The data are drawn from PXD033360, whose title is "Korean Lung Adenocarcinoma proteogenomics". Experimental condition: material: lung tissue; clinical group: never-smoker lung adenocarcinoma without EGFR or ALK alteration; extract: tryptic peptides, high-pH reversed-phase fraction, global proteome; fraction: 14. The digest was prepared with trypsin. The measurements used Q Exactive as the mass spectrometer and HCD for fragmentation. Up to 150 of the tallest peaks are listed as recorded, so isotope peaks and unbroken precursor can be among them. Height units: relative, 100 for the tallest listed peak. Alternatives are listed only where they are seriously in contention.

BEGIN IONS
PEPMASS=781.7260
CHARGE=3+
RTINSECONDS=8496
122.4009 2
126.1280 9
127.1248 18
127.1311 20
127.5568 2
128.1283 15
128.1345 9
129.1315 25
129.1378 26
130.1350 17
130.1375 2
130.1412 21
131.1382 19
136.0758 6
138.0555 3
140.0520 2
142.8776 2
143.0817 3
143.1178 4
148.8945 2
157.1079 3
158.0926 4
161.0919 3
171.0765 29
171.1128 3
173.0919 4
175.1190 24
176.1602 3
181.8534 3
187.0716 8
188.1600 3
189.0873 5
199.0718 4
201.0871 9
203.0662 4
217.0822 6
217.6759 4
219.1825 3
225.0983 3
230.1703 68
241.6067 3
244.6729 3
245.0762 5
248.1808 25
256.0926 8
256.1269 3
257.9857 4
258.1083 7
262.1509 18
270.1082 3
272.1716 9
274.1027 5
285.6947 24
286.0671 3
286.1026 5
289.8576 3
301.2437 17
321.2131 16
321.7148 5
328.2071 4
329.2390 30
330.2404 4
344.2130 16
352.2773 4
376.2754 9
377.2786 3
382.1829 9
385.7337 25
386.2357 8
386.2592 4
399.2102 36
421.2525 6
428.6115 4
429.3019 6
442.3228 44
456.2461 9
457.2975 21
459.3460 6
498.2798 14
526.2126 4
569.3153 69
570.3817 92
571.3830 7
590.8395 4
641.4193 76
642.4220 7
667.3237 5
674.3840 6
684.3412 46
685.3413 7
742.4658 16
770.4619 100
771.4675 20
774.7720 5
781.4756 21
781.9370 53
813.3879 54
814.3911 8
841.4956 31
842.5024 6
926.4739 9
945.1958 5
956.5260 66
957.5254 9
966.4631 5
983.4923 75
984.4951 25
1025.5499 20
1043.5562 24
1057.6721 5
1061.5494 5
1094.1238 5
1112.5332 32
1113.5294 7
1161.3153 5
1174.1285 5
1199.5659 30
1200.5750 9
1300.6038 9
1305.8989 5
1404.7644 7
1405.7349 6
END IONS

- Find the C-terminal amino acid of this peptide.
  Arginine, R.

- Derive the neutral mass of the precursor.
  Using (m/z − 1.00728) × 3, the mass is 2342.156 Da.

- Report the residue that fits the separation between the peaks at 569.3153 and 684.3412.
  The residue matching the gap of 115.0259 is aspartate (D), residue mass 115.0269.

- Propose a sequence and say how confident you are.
  1) (+229.16)-VLQAEADSTSEGLEDAVHSR 99%

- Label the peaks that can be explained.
  y1 = 175.1190; y2 = 262.1509; y3 = 399.2102; y4 = 498.2798; y5 = 569.3153; y6 = 684.3412; y7 = 813.3879; y8 = 926.4739; y9 = 983.4923; y10 = 1112.5332; y11 = 1199.5659; y12 = 1300.6038; b1 = 329.2390; b2 = 442.3228; b3 = 570.3817; b4 = 641.4193; b5 = 770.4619; b6 = 841.4956; b7 = 956.5260; b8 = 1043.5562; y1-H2O = 157.1079; y1-NH3 = 158.0926; y3-NH3 = 382.1829; y9-NH3 = 966.4631; b8-H2O = 1025.5499; a1 = 301.2437; a5 = 742.4658; internal GL-CO = 143.1178; internal ST-CO = 161.0919; internal ST-H2O = 171.0765; internal GL = 171.1128; internal AE-CO = 173.0919; internal AD = 187.0716; internal ST = 189.0873; internal SE-H2O = 199.0718; internal AE = 201.0871; internal DS = 203.0662; internal SE = 217.0822; internal HS = 225.0983; internal ED = 245.0762; internal ADS-H2O = 256.0926; internal ADS = 274.1027; intact tag = 230.1703; reporter ion = 126.1280; reporter ion = 127.1248; reporter ion = 127.1311; reporter ion = 128.1283; reporter ion = 128.1345; reporter ion = 129.1315; reporter ion = 129.1378; reporter ion = 130.1350; reporter ion = 130.1375; reporter ion = 130.1412; reporter ion = 131.1382; b1 13C = 330.2404; b3 13C = 571.3830; b4 13C = 642.4220; y6 13C = 685.3413; b5 13C = 771.4675; y7 13C = 814.3911; b6 13C = 842.5024; b7 13C = 957.5254; y9 13C = 984.4951; y10 13C = 1113.5294; y11 13C = 1200.5750

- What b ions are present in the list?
  b1, b2, b3, b4, b5, b6, b7 and b8.

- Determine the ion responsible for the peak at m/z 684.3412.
  You are looking at y6 at m/z 684.3412, which corresponds to the last 6 residues (DAVHSR), charge 1+.